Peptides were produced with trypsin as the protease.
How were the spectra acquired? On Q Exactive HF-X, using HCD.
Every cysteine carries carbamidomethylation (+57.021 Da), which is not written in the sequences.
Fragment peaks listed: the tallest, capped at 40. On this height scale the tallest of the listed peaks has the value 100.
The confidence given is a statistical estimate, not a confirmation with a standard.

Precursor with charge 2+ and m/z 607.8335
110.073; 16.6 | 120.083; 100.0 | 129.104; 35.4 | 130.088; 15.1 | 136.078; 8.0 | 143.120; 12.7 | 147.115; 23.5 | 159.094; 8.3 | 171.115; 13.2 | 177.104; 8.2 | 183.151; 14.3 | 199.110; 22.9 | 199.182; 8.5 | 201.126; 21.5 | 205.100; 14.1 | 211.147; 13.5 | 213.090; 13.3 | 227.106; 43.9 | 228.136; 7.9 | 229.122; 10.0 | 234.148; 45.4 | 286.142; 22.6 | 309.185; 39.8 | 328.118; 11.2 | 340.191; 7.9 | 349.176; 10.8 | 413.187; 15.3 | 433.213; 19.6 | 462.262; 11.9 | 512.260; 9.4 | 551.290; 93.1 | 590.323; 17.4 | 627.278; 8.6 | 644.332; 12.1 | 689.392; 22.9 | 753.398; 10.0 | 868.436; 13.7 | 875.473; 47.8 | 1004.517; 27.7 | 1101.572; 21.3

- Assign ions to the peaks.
  y1 = 147.115, y2 = 234.148, y3 = 349.176, y4 = 462.262, y5 = 590.323, y6 = 689.392, y7 = 875.473, y8 = 1004.517, y9 = 1101.572, y9^2 = 551.290, b2 = 211.147, b3 = 340.191, b6 = 753.398, y1-H2O = 129.104, y1-NH3 = 130.088, a2 = 183.151, int. PE-CO = 199.110, int. ID-CO = 201.126, int. PE = 227.106, int. VQ = 228.136, int. ID = 229.122, int. PEW = 413.187, int. PEWV = 512.260, imm(W) = 159.094

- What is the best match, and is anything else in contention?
  IPEWVQIDSK
Posterior probability: 99%